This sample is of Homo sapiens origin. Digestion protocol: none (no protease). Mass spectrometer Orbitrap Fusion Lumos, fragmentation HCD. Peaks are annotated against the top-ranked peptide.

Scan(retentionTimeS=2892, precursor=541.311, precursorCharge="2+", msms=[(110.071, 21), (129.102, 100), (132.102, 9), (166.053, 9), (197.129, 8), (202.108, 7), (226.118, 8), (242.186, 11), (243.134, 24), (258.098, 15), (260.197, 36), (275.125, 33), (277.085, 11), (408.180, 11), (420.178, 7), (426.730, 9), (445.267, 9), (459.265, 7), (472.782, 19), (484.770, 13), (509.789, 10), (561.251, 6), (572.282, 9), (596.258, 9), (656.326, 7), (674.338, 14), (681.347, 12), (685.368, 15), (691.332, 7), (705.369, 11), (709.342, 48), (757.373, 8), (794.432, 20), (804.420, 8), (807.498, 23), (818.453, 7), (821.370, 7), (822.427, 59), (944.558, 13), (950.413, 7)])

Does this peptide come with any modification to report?
No, none to report.

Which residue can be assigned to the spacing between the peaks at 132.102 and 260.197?
The distance between the peaks is 128.095, which fits the residue mass of lysine (K), 128.095.

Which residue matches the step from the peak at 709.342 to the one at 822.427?
The gap equals 113.085 and corresponds to leucine or isoleucine (L/I), which has a residue mass of 113.084.

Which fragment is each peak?
* 132.102 = y(1) +L
* 260.197 = y(2) +K
* 807.498 = y(7)
* 944.558 = y(8) +H
* 472.782 = y(8)(2+)
* 275.125 = b(2) +HH
* 596.258 = b(5) +YTG
* 709.342 = b(6) +L
* 822.427 = b(7) +L
* 242.186 = y(2)-18
* 420.178 = b(3)-18
* 691.332 = b(6)-18
* 804.420 = b(7)-18
* 681.347 = a(6)
* 794.432 = a(7)
* 110.071 = immonium H

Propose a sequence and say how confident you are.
{"HHYTGLLKL": "very high"}